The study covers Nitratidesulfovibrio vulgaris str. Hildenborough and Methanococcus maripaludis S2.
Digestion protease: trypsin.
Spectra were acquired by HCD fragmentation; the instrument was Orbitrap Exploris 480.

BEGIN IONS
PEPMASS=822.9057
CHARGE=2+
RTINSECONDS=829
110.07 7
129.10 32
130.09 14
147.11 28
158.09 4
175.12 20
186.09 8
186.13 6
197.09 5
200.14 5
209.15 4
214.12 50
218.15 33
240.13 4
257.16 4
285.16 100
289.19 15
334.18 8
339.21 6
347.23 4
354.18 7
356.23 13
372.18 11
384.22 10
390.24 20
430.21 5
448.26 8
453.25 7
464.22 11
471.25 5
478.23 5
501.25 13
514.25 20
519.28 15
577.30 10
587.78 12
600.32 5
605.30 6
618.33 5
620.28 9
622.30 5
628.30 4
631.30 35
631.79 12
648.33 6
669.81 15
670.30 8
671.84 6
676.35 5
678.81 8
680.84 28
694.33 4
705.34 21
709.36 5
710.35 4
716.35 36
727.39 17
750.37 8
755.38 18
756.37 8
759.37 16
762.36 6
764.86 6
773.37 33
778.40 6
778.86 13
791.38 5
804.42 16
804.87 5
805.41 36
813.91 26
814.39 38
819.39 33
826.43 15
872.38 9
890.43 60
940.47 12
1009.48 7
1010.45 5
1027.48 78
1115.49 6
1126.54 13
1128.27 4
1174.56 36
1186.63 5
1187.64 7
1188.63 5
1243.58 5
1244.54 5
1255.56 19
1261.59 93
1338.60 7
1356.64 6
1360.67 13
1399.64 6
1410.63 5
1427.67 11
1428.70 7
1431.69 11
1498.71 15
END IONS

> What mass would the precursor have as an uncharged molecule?
Take the m/z, subtract 1.00728, multiply what remains by 2, and you get 1643.797 Da.

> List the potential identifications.
VNAVSFHANGEETAAK
P(correct): 0.99

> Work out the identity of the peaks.
110.07 [imm H]; 129.10 [y1-H2O]; 130.09 [y1-NH3]; 147.11 [y1]; 158.09 [int(NA-CO)]; 186.09 [int(NA)]; 186.13 [a2]; 197.09 [b2-NH3]; 200.14 [y2-H2O]; 214.12 [b2]; 218.15 [y2]; 257.16 [a3]; 285.16 [b3]; 289.19 [y3]; 334.18 [int(VSF)]; 356.23 [a4]; 384.22 [b4]; 390.24 [y4]; 453.25 [b5-H2O]; 471.25 [b5]; 514.25 [y10++]; 519.28 [y5]; 587.78 [y11++]; 600.32 [b6-H2O]; 618.33 [b6]; 622.30 [y12-H2O++]; 628.30 [b12++]; 631.30 [y12++]; 648.33 [y6]; 669.81 [b13-H2O++]; 670.30 [b13-NH3++]; 671.84 [y13-H2O++]; 678.81 [b13++]; 680.84 [y13++]; 705.34 [y7]; 716.35 [y14++]; 727.39 [a7]; 755.38 [b7]; 764.86 [y15-NH3++]; 773.37 [y15++]; 813.91 [precursor-H2O++]; 814.39 [precursor-NH3++]; 819.39 [y8]; 826.43 [b8]; 890.43 [y9]; 940.47 [b9]; 1009.48 [y10-H2O]; 1010.45 [y10-NH3]; 1027.48 [y10]; 1126.54 [b11]; 1174.56 [y11]; 1243.58 [y12-H2O]; 1244.54 [y12-NH3]; 1255.56 [b12]; 1261.59 [y12]; 1338.60 [b13-H2O]; 1356.64 [b13]; 1360.67 [y13]; 1410.63 [b14-NH3]; 1427.67 [b14]; 1431.69 [y14]; 1498.71 [b15]

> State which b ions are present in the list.
b2, b3, b4, b5, b6, b7, b8, b9, b11, b12, b13, b14 and b15.

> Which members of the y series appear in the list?
y1, y2, y3, y4, y5, y6, y7, y8, y9, y10, y11, y12, y13, y14 and y15.

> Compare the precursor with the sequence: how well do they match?
Error +3.9 ppm vs. calculated m/z 822.9025.

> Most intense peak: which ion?
The peak at m/z 285.16 is assigned to b3, which represents the first 3 residues (VNA), charge 1+.